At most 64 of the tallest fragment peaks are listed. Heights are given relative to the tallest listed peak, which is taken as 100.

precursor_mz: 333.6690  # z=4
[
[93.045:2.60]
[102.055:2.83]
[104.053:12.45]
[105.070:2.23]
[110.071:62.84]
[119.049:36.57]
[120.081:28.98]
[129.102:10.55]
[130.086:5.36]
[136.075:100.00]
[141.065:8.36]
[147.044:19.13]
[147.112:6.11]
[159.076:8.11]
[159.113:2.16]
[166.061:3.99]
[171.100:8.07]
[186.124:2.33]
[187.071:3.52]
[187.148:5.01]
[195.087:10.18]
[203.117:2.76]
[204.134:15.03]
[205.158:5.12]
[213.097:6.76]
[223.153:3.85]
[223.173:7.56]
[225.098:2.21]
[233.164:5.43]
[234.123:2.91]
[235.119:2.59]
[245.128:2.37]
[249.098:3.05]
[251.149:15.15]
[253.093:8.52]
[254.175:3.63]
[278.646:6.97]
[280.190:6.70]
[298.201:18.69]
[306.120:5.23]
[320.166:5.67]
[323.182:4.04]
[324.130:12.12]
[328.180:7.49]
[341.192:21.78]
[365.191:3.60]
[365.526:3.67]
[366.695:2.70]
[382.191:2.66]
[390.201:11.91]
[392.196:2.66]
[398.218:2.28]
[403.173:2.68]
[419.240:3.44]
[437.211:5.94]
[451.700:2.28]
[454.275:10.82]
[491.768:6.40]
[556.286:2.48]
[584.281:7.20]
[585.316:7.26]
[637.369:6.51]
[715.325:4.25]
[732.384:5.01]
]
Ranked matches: {"YGEHLFMLHGK": "99%"}
Modified residues: none
Chemical formula: C62H90N16O15S
Precursor error: -1.7 ppm
Measured neutral mass: 1330.647 Da
Order taken from the database: H4-L5
Matched peaks: 136.075: Imm-Y, 110.071: Imm-H, 120.081: Imm-F, 341.192: y3, 251.149: internal-HL, 204.134: y2, 104.053: Imm-M, 324.130: internal-GEH, 390.201: y10(3+), 454.275: y4, 129.102: y1-18, 195.087: internal-HG, 159.076: internal-GE-28, 171.100: y3(2+), 328.180: y8(3+), 585.316: y5, 278.646: y9(4+), 491.768: y8(2+), 147.112: y1, 437.211: internal-GEHL, 130.086: y1-17, 306.120: internal-GEH-18, 732.384: y6, 323.182: y3-18, 223.153: internal-HL-28, 187.071: internal-GE, 102.055: Imm-E, 366.695: y6(2+), 382.191: internal-MLH, 392.196: internal-LFM, 556.286: y9(2+), 186.124: y2-18, 398.218: internal-HLF

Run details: Organism(s): Homo sapiens. Conditions of this sample: strain: K562; treatment: none (nuclear proteome); extract: nuclear extract, FASP digest; method: label-free, SAX fractionation; fraction: SAX pH 6. Method used for fragmentation: HCD.